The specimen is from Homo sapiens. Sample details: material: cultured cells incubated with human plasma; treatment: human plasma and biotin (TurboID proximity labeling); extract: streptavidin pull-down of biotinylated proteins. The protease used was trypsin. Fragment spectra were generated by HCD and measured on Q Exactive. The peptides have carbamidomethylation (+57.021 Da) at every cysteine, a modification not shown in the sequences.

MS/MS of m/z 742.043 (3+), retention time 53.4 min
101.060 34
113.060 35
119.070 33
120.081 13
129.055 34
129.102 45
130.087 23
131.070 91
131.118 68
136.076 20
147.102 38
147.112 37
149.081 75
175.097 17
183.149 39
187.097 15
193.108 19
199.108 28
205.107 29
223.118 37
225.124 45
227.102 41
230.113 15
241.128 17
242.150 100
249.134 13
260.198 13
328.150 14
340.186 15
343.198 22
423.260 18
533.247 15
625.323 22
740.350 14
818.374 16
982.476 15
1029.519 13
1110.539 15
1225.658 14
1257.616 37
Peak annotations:
ion	m/z
imm(F)	120.081
y1-H2O	129.102
y1-NH3	130.087
imm(Y)	136.076
y1	147.112
b2-NH3	225.124
b2	242.150
y2	260.198
TPE internal	328.150
PEL internal	340.186
b3	343.198
y3	423.260
y5	625.323
y6	740.350
y8	982.476
y9	1110.539
y10	1257.616
Best hit: IQTPELGEVFQNKDSDYLK
Posterior probability: 0.99
Mods: none; Intensity explained: 39%; Protein match: Transport and Golgi organization protein 1 homolog (MIA3, Q5JRA6); Protein positions: 836-854; Protein's organism: Homo sapiens